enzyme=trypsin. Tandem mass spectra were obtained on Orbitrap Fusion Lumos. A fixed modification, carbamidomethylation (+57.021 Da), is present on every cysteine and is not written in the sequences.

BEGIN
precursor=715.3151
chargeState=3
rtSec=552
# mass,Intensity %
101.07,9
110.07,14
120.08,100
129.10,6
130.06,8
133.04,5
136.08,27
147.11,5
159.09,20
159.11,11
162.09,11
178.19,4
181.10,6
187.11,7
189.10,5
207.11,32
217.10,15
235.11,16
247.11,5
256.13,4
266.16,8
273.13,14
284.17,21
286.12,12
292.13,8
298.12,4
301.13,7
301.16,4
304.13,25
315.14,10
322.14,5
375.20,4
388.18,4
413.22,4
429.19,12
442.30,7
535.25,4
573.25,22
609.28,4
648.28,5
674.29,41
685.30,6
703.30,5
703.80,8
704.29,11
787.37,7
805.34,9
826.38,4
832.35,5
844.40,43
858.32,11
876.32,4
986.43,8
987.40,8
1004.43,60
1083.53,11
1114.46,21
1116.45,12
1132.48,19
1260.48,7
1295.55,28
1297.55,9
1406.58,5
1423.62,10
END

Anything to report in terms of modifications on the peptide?
None to report.

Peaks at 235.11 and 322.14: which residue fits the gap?
Between the peaks lies a gap of 87.03, matching serine (S), for which the residue mass is 87.03.

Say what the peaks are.
147.11 is y1 +K, 284.17 is y2 +H, 413.22 is y3 +E, 207.11 is y3^2+, 573.25 is y4 +C, 674.29 is y5 +T, 787.37 is y6 +L, 844.40 is y7 +G, 1004.43 is y8 +C, 1132.48 is y9 +Q, 1295.55 is y10 +Y, 648.28 is y10^2+, 1423.62 is y11 +Q, 805.34 is y12^2+ +W, 235.11 is b2 +FS, 322.14 is b3 +S, 535.25 is b5 +VN, 129.10 is y1-H2O, 266.16 is y2-H2O, 826.38 is y7-H2O, 986.43 is y8-H2O, 987.40 is y8-NH3, 1114.46 is y9-H2O, 1406.58 is y11-NH3, 703.30 is y11-H2O^2+, 703.80 is y11-NH3^2+, 217.10 is b2-H2O, 304.13 is b3-H2O, 704.29 is b6-NH3, 832.35 is b7-NH3, 159.11 is int(SV-CO), 187.11 is int(SV), 273.13 is int(NW-CO), 292.13 is int(QY), 301.13 is int(NW), 315.14 is int(WQ), 388.18 is int(SSVN), 429.19 is int(NWQ), 101.07 is Imm-Q, 110.07 is Imm-H, 120.08 is Imm-F, 133.04 is Imm-C(cam), 136.08 is Imm-Y, 159.09 is Imm-W

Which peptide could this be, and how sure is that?
#1 FSSVNWQYQCGLTCEHK [almost certain, 99%]

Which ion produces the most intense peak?
The identity of the m/z 120.08 peak is Imm-F: the immonium ion of phenylalanine.

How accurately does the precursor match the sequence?
The calculated m/z equals 715.3157; accordingly, the error equals -0.8 ppm.